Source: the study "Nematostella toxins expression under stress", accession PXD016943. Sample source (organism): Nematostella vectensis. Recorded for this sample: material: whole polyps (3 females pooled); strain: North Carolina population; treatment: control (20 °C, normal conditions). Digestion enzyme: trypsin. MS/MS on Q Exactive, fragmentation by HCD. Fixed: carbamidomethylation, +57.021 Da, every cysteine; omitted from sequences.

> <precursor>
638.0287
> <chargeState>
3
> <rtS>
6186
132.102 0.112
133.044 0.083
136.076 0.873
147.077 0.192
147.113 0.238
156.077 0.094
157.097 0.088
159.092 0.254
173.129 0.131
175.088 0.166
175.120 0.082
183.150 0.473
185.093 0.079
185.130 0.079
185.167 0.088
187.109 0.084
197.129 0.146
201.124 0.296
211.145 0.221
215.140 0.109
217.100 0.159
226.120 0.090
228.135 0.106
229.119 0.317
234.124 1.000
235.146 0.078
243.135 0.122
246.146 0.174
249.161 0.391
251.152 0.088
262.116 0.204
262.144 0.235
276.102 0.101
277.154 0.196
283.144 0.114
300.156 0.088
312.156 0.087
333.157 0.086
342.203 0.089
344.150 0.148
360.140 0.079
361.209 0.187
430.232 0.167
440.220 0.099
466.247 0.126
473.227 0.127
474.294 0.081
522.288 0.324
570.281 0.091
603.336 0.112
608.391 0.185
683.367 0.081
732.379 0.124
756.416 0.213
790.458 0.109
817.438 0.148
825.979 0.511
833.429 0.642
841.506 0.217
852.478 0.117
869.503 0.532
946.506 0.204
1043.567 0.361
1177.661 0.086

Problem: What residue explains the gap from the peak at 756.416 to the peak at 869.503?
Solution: gap=113.087; residue=leucine or isoleucine (L/I); residue mass=113.084

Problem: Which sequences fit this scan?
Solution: NFAGRPLLPITEEIVDK
Match confidence: firm

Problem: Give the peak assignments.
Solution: y1+ 147.113, y2+ 262.144, y3+ 361.209, y4+ 474.294, y5+ 603.336, y6+ 732.379, y7+ 833.429, y8+ 946.506, y9+ 1043.567, y9++ 522.288, y14++ 790.458, b2+ 262.116, b3+ 333.157, b7+ 756.416, b8+ 869.503, b8-NH3+ 852.478, a2+ 234.124, a8+ 841.506, internal-PL-CO 183.150, internal-IT-H2O 197.129, internal-PL 211.145, internal-IT 215.140, internal-EI 243.135, internal-EIV 342.203, internal-TEE 360.140, internal-ITEE 473.227, internal-PITEE 570.281, internal-PITEEI 683.367

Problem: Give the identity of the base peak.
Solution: The ion at m/z 234.124 is a2+, corresponding to the first 2 residues (NF), charge 1+, minus CO.

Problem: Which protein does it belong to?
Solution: Uncharacterized protein (NEMVEDRAFT_v1g107875, A7S7U4), residues 62 to 78.

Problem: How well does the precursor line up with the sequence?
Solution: m/z calculated: 638.0228. Resulting error: +9.3 ppm.